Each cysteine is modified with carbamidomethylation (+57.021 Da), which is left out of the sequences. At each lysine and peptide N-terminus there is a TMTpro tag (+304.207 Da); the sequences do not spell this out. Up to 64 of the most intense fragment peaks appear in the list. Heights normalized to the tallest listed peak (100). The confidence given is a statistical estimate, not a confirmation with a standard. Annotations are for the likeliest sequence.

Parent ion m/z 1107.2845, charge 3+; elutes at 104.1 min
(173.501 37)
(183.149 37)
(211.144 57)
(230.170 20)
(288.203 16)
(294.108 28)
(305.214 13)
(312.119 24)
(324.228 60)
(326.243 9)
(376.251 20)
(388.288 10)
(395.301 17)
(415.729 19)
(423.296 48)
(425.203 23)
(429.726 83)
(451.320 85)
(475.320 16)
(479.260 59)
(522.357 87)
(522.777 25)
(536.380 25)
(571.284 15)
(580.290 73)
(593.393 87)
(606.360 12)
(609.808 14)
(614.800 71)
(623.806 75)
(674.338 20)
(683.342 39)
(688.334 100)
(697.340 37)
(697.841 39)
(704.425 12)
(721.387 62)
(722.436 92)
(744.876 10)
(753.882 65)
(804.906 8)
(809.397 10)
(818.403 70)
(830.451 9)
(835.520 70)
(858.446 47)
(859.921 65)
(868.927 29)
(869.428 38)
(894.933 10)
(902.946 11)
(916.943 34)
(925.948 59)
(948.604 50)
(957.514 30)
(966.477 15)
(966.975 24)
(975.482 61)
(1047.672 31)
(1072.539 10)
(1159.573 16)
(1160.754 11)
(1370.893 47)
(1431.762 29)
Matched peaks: 183.149 -> int(PL-CO) | 211.144 -> int(PL) | 305.214 -> intact tag | 324.228 -> int(PLL) | 326.243 -> int(LLV) | 376.251 -> b1+ | 423.296 -> int(VPLL) | 429.726 -> b5++ | 451.320 -> y1+ | 475.320 -> b2+ | 479.260 -> b6++ | 522.357 -> y2+ | 522.777 -> b7++ | 536.380 -> int(PLLVL) | 571.284 -> b8-H2O++ | 580.290 -> b8++ | 593.393 -> y3+ | 606.360 -> b3+ | 614.800 -> b9-H2O++ | 623.806 -> b9++ | 688.334 -> b10-H2O++ | 697.340 -> b10++ | 697.841 -> b10++ iso1 | 704.425 -> y4-H2O+ | 721.387 -> b4+ | 722.436 -> y4+ | 744.876 -> b11-H2O++ | 753.882 -> b11++ | 809.397 -> b12-H2O++ | 818.403 -> b12++ | 830.451 -> a5+ | 835.520 -> y5+ | 858.446 -> b5+ | 859.921 -> b13-H2O++ | 868.927 -> b13++ | 869.428 -> b13++ iso1 | 916.943 -> b14-H2O++ | 925.948 -> b14++ | 948.604 -> y6+ | 957.514 -> b6+ | 966.477 -> b15-H2O++ | 966.975 -> b15-NH3++ | 975.482 -> b15++ | 1047.672 -> y7+ | 1159.573 -> b8+ | 1160.754 -> y8+ | 1370.893 -> y10+
Potential peptides: {"AVMDHVSDSFLETNVPLLVLIEAAK": "firm"}
Modified residues: only the fixed ones
Calculated mass: 3318.8394 Da
Mass error: -2.3 ppm
Intensity explained: 86%
Bond coverage: 23 of 24
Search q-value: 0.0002

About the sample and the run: Organism of origin: Rattus norvegicus. Experimental condition: material: whole brain. Digestion of the proteins employed trypsin. Tandem mass spectra were obtained on Orbitrap Fusion by means of HCD fragmentation.